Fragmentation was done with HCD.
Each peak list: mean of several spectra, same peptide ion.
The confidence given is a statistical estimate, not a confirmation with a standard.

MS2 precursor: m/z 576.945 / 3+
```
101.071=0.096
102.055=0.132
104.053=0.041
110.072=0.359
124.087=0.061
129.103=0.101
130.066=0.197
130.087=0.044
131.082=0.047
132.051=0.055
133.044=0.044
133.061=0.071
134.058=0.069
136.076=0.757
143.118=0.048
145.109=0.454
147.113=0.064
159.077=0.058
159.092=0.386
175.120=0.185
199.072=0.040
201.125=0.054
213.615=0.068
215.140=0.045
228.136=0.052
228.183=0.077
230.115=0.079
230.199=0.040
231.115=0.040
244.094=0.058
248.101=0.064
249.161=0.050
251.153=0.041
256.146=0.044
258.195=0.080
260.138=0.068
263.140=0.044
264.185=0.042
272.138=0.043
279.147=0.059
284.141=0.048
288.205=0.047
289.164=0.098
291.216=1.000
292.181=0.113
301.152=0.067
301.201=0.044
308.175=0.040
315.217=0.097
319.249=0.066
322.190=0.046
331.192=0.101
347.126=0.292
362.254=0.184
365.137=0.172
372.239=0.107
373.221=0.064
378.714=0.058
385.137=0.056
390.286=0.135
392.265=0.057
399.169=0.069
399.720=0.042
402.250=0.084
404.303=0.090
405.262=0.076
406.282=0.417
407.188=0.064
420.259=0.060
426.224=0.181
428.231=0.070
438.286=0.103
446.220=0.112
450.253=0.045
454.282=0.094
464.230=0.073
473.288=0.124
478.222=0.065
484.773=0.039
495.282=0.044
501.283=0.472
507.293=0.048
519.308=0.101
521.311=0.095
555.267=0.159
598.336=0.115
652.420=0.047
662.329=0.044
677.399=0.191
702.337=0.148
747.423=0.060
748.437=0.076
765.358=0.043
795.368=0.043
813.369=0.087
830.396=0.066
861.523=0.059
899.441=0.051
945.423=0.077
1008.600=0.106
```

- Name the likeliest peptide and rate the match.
  [iTRAQ4plex]-LNEPWDQFEHNR [very strong]

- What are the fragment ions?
  501.283 b3, 145.109 whole tag, 159.092 imm(W), 110.072 imm(H), 175.120 y1, 426.224 y3, 555.267 y4, 702.337 y5, 102.055 imm(E), 473.288 a3, 598.336 b4, 372.239 b2, 289.164 y2, 101.071 imm(Q), 813.369 y6-NH3, 258.195 b1, 945.423 y7, 399.169 int(PWD), 213.615 y3++, 830.396 y6, 407.188 y6-NH3++, 899.441 b6, 272.138 y2-NH3, 230.199 a1

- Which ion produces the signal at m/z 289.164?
  m/z: 289.164 | Ion: y2 | Description: the last 2 residues (NR), charge 1+

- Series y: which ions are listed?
  y1, y2, y3, y4, y5, y6 and y7.

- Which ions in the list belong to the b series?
  b1, b2, b3, b4 and b6.